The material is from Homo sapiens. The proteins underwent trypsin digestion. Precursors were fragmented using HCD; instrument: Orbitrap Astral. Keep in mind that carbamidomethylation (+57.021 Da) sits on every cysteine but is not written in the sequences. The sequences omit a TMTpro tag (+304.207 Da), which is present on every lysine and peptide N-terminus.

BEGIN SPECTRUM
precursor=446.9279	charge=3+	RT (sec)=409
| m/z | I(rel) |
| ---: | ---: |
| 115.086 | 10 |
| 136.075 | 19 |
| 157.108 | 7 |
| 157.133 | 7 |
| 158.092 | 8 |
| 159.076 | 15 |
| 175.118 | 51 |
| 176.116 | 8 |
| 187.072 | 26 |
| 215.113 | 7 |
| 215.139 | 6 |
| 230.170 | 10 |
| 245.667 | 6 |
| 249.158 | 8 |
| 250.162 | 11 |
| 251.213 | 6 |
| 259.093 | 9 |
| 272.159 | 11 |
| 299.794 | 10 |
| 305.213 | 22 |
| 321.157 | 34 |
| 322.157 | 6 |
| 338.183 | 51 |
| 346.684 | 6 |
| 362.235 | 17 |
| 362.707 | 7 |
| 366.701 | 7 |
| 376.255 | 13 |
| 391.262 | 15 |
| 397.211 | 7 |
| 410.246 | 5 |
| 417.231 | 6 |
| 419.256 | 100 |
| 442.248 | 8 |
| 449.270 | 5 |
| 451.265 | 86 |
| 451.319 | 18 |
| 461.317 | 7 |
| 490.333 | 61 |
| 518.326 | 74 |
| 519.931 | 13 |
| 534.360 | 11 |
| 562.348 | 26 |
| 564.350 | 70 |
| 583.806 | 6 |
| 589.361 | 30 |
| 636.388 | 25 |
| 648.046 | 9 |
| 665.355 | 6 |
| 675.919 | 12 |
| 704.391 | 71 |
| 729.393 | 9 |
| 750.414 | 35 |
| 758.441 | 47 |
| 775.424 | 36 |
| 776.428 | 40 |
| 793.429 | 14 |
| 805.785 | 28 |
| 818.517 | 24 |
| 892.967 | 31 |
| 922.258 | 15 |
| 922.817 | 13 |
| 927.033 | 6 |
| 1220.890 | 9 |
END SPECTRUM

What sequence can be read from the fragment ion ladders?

Neutral mass 1337.762 Da (precursor m/z 446.9279, 3+).

From a start of water plus a proton (19.018), the y ions read from the C-terminal end:
y1 175.118: +156.100 = R
y2 338.183: +163.065 = Y
y3 451.265: +113.082 = L/I
y4 564.350: +113.085 = L/I
y(n) 750.414: +186.064 = a gap (could be W, or A + D, or E + G, in either order)
Intact peptide (MH+) less the final y ion: 588.36 = a gap (could be Q + R, after taking off the terminal +304.21, in either order)

From a start of one proton (1.007), the b ions read from the N-terminal end:
b1 362.235: +361.228 = G with the terminal +304.21
b2 419.256: +57.021 = G
b3 518.326: +99.070 = V
b4 589.361: +71.035 = A
b5 704.391: +115.030 = D
b6 775.424: +71.033 = A

GGVADALLYR is the matched peptide, and its calculated mass is 1337.763 Da. The mass differences alone cannot distinguish L from I.

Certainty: 99%
Explained peaks: 136.075 imm. Y | 157.108 y1-H2O | 158.092 y1-NH3 | 159.076 int(AD-CO) | 175.118 y1 | 187.072 int(AD) | 305.213 tag ion | 321.157 y2-NH3 | 338.183 y2 | 362.235 b1 | 366.701 y6-H2O^2+ | 391.262 a2 | 419.256 b2 | 451.265 y3 | 490.333 a3 | 518.326 b3 | 564.350 y4 | 589.361 b4 | 704.391 b5 | 750.414 y6 | 775.424 b6